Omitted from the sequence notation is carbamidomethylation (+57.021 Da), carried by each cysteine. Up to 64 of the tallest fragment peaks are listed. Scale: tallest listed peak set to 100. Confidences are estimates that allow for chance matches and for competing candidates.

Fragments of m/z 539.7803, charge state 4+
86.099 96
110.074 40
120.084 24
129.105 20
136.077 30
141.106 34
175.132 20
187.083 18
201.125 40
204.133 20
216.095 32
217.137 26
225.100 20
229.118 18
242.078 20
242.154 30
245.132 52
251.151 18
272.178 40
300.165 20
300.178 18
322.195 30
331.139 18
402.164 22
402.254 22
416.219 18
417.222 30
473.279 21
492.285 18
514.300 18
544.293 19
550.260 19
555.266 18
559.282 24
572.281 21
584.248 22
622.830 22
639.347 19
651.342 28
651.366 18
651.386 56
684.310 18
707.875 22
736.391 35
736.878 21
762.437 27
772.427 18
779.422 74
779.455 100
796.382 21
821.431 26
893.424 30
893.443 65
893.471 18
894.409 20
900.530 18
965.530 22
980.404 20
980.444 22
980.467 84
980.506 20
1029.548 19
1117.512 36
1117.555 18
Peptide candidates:
#1 DSGAALGLGIALHSPCYAQVR [fairly confident]
Chemical formula: C93H150N28O29S
Matched intensity: 27%
From protein: Glucose-6-phosphatase 3 (G6PC3, Q9BUM1)
Protein positions: 254-274
Taxon: Homo sapiens
Identified fragments: imm. L/I 86.099, imm. H 110.074, imm. Y 136.077, b3-H2O 242.078, b5 402.164, y4 473.279, y9-H2O++ 550.260, y12++ 707.875, y13++ 736.391, y6 796.382, y15++ 821.431, y7 893.424, y8 980.467, y9 1117.512

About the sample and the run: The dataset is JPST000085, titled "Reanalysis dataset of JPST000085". The sample originates from Homo sapiens. The sample: strain: 585A1 induced pluripotent stem cell line; material: cells. Digestion enzyme: trypsin. The instrument in this experiment was TripleTOF 5600.